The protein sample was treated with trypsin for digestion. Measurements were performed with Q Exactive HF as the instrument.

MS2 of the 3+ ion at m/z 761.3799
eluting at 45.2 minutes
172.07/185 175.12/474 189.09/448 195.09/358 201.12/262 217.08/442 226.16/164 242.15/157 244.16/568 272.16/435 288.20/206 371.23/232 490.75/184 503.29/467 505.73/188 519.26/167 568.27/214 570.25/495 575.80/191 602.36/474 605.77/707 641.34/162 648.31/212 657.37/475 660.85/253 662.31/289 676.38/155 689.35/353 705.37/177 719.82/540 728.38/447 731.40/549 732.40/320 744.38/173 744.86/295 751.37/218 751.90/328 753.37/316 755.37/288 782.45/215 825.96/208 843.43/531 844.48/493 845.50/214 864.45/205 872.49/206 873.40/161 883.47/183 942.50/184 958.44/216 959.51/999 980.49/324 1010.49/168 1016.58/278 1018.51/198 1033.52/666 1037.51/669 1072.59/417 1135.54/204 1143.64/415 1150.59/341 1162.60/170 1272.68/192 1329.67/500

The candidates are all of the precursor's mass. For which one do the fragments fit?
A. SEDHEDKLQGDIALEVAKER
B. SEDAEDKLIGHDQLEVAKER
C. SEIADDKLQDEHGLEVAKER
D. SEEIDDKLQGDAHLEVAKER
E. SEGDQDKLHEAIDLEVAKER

Answer: E

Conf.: 99%
Peaks accounted for:
- 175.12: y1
- 503.29: y4
- 602.36: y5
- 731.40: y6
- 844.48: y7
- 959.51: y8
- 1072.59: y9
- 1143.64: y10
- 1272.68: y11
- 705.37: y12++
- 825.96: y14++
- 883.47: y15++
- 1033.52: y18++
- 689.35: y18+++
- 217.08: b2
- 873.40: b8
- 505.73: b9++
- 570.25: b10++
- 605.77: b11++
- 662.31: b12++
- 719.82: b13++
- 942.50: y8-NH3
- 189.09: a2
- 755.37: p-H2O+++